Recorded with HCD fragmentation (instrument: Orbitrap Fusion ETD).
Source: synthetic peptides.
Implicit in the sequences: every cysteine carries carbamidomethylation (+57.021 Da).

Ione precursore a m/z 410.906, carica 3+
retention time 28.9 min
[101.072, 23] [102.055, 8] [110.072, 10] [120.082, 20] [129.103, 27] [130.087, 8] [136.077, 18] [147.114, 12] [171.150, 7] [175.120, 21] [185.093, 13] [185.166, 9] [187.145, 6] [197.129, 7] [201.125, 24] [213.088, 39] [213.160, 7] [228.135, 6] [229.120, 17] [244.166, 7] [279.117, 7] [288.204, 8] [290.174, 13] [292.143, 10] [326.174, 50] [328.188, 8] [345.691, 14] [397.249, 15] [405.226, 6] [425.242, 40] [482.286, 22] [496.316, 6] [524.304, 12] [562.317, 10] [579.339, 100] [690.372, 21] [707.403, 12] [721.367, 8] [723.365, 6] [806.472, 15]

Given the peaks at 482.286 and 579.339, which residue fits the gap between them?
The spacing comes out at 97.053. That corresponds to proline (P), residue mass 97.053.

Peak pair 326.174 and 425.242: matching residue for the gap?
Gap 99.068: valine (V), residue mass 99.068.

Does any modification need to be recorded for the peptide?
No, none.

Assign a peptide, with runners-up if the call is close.
PDIVVQPGHIR
Posterior probability: 99%
Could also be: nothing close

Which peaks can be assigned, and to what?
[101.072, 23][imm(Q)] [102.055, 8][unknown] [110.072, 10][imm(H)] [120.082, 20][unknown] [129.103, 27][unknown] [130.087, 8][unknown] [136.077, 18][unknown] [147.114, 12][unknown] [171.150, 7][unknown] [175.120, 21][y1] [185.093, 13][a2] [185.166, 9][internal IV-CO] [187.145, 6][unknown] [197.129, 7][unknown] [201.125, 24][internal DI-CO] [213.088, 39][b2] [213.160, 7][internal IV] [228.135, 6][internal VQ] [229.120, 17][internal DI] [244.166, 7][unknown] [279.117, 7][unknown] [288.204, 8][y2] [290.174, 13][y5(2+)] [292.143, 10][internal PGH] [326.174, 50][b3] [328.188, 8][internal DIV] [345.691, 14][y6-NH3(2+)] [397.249, 15][a4] [405.226, 6][precursor-NH3(3+)] [425.242, 40][b4] [482.286, 22][y4] [496.316, 6][unknown] [524.304, 12][unknown] [562.317, 10][y5-NH3] [579.339, 100][y5] [690.372, 21][y6-NH3] [707.403, 12][y6] [721.367, 8][unknown] [723.365, 6][unknown] [806.472, 15][unknown]

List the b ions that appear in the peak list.
b2, b3 and b4.

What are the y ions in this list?
y1, y2, y4, y5 and y6.

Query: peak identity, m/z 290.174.
At m/z 290.174 the ion is y5(2+), which denotes the last 5 residues (PGHIR), charge 2+.

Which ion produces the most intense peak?
Identity of m/z 579.339: y5 - the last 5 residues (PGHIR), charge 1+.